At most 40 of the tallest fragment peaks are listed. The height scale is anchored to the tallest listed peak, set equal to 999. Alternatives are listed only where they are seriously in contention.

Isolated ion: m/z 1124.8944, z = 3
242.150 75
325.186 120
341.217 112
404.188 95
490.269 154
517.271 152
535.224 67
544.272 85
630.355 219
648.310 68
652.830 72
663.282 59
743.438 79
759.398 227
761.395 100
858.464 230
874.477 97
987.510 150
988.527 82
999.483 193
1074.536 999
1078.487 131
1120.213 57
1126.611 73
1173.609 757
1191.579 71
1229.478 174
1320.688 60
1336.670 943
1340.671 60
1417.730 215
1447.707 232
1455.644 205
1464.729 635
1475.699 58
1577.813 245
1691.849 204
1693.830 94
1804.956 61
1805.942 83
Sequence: unknown
Precursor neutral mass: 3371.661 Da

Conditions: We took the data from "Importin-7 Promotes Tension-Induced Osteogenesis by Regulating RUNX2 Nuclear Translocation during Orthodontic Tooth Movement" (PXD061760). The sample originates from Rattus norvegicus. Sample details: material: bone marrow mesenchymal stem cells (lysate); pull-down: anti-IPO7 antibody; extract: immunoprecipitate. For digestion, trypsin was used. Mass spectrometer used: Q Exactive. Peaks come from MaxQuant's processed lists, in which most multiply charged fragments are given as 1+.